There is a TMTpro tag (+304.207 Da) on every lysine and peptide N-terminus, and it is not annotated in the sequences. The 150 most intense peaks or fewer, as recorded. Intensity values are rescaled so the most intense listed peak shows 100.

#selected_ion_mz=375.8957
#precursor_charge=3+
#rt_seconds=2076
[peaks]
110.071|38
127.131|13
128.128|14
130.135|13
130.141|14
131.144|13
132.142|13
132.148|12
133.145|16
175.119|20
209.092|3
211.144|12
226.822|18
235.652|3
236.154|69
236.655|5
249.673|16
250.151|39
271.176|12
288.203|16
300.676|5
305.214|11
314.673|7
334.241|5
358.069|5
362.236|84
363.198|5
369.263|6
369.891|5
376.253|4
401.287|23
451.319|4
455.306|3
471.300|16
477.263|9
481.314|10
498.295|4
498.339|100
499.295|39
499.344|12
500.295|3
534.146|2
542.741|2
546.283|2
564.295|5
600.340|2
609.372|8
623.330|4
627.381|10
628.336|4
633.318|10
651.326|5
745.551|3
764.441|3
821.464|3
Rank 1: GHEPIIR (secure)
PTMs: only the fixed ones
Calculated mass: 1124.6627 Da
Precursor mass error: +2.3 ppm
Backbone bonds with an ion: 6 of 6
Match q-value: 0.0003
From protein: Transcriptional regulator, LysR family (Bd3229, Q6MID3)
Position in protein: 53-59
Precursor neutral mass: 1124.665 Da
Matched peaks:
498.339	y4
362.236	b1
499.295	b2
250.151	b2++
110.071	Imm-H
401.287	y3
175.119	y1
288.203	y2
471.300	a2
249.673	y4++
133.145	reporter
128.128	reporter
130.141	reporter
127.131	reporter
130.135	reporter
131.144	reporter
132.142	reporter
499.344	y4 isotope
271.176	y2-NH3
132.148	reporter
211.144	PI internal
305.214	tag ion
481.314	y4-NH3
627.381	y5
609.372	y5-H2O
314.673	b3++
363.198	b4++
334.241	a1
369.891	prec-H2O+++
628.336	b3
764.441	y6
500.295	b2 isotope
600.340	a3

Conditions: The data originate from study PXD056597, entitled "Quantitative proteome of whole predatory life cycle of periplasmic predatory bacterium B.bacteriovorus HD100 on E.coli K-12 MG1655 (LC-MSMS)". Source species: Bdellovibrio bacteriovorus HD100. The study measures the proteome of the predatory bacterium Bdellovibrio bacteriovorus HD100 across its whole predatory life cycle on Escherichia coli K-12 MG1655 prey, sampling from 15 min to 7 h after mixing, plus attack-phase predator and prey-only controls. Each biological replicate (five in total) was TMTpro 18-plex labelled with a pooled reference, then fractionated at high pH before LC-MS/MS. The sample: strain: HD100 and K-12 MG1655; material: cell pellet; genotype: wild type; medium: Ca/HEPES buffer. Cleaved with trypsin. The data come from Orbitrap Fusion Lumos.